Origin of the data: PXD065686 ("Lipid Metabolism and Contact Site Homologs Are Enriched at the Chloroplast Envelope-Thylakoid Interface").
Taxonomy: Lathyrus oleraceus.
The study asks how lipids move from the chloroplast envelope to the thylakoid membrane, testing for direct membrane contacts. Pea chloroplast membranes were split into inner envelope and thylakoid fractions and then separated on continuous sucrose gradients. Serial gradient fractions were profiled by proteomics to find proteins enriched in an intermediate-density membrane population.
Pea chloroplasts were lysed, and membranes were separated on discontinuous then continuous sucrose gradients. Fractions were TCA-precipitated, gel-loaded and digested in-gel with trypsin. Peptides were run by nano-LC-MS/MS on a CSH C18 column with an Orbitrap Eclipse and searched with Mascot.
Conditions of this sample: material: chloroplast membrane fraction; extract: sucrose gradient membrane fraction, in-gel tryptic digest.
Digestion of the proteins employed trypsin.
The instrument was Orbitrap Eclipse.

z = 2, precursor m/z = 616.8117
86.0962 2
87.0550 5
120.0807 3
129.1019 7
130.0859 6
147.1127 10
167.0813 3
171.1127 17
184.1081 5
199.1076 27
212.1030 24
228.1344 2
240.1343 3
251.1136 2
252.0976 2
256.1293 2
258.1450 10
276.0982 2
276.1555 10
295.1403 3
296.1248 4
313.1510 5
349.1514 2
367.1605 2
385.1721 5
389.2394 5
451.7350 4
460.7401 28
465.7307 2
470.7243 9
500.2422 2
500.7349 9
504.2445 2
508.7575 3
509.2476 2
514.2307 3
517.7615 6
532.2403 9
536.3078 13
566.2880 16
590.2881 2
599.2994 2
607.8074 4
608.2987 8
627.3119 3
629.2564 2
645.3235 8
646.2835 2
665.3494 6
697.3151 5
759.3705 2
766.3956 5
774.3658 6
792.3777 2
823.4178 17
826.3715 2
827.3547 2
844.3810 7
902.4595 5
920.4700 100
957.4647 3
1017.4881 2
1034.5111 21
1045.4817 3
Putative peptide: TPNPGTEFIEK (confidence 0.99)
Modified residues: none
Error: +0.3 ppm
Cleavages seen: 10 of 10
Protein: Lipocalin/cytosolic fatty-acid binding domain-containing protein (KIW84_020379, A0A9D4YAG4)
Residues: 244-254
Organism: Pisum sativum
Order not fixed by the main ion series: none
Identified fragments: 86.0962: L/I immonium; 87.0550: N immonium; 120.0807: F immonium; 129.1019: y1-H2O; 130.0859: y1-NH3; 147.1127: y1; 171.1127: a2; 184.1081: internal PN-CO; 199.1076: b2; 212.1030: internal PN; 256.1293: internal PGT; 258.1450: y2-H2O; 276.1555: y2; 295.1403: b3-H2O; 296.1248: b3-NH3; 313.1510: b3; 385.1721: internal PGTE; 389.2394: y3; 451.7350: y8-H2O++; 460.7401: y8++; 508.7575: y9-H2O++; 509.2476: y9-NH3++; 517.7615: y9++; 532.2403: internal PGTEF; 536.3078: y4; 566.2880: y10++; 607.8074: p-H2O++; 608.2987: p-NH3++; 645.3235: internal PGTEFI; 665.3494: y5; 697.3151: b7; 766.3956: y6; 823.4178: y7; 826.3715: b8-H2O; 827.3547: b8-NH3; 844.3810: b8; 902.4595: y8-H2O; 920.4700: y8; 957.4647: b9; 1017.4881: y9-NH3; 1034.5111: y9